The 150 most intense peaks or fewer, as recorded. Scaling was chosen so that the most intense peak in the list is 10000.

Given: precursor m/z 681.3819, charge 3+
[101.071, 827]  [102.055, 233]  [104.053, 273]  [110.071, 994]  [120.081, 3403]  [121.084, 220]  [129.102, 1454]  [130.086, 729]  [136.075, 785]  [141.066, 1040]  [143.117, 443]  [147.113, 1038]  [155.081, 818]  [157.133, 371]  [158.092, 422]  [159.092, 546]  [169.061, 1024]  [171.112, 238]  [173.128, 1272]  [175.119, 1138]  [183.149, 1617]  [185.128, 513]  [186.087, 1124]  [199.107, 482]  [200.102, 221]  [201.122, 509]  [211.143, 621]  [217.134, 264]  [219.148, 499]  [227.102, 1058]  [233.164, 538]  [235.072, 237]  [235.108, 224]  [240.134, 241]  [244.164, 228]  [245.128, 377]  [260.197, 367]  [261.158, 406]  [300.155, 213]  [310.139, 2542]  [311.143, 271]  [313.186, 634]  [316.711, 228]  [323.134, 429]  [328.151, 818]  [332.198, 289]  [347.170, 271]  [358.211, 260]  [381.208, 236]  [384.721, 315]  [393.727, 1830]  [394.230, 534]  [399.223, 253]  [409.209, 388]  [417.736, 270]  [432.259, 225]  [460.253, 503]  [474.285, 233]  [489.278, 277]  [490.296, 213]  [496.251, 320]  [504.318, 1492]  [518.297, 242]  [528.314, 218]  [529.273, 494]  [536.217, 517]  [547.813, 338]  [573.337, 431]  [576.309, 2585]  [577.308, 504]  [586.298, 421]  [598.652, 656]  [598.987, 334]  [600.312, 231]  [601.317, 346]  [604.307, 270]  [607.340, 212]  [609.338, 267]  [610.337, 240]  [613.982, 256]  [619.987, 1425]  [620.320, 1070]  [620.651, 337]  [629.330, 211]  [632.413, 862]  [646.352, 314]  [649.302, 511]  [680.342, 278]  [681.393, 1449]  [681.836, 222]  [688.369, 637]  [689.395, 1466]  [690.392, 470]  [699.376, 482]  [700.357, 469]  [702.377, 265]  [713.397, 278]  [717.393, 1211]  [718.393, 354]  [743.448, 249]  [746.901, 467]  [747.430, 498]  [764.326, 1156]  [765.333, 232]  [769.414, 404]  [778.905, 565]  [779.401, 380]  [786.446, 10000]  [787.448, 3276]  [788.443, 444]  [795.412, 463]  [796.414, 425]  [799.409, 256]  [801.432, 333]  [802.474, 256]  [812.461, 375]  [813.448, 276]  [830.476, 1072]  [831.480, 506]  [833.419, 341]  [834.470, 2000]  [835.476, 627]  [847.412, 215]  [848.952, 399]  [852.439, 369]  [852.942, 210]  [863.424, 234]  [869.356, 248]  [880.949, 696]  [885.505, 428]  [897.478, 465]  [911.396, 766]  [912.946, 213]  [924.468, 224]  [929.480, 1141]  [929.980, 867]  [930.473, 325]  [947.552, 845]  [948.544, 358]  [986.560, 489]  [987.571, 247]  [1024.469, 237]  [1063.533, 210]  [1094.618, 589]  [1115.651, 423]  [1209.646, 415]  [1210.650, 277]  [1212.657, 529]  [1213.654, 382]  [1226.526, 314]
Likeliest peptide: IAQFLSGIPETVPLSTVNR, 0.99
Modified residues: none; Intensity explained: 42%; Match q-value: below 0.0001
Assignments:
175.119  y1
489.278  y4
576.309  y5
689.395  y6
786.446  y7
393.727  y7^2+
885.505  y8
986.560  y9
1212.657  y11
185.128  b2
313.186  b3
460.253  b4
573.337  b5
717.393  b7
830.476  b8
158.092  y1-17
769.414  y7-17
384.721  y7-18^2+
699.376  b7-18
812.461  b8-18
813.448  b8-17
157.133  a2
432.259  a4
310.139  int. PET-18
328.151  int. PET
347.170  int. AQF
399.223  int. PLST
101.071  immonium Q
102.055  immonium E
120.081  immonium F
121.084  immonium F 13C
311.143  int. PET-18 13C
394.230  y7^2+ 13C
577.308  y5 13C
690.392  y6 13C
718.393  b7 13C
787.448  y7 13C
831.480  b8 13C
987.571  y9 13C
1213.654  y11 13C

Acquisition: Sample from Mus musculus. Experimental condition: genotype: wild type; material: lung; extract: integral membrane fraction (carbonate-extracted); time: adult. The proteins had been digested by trypsin.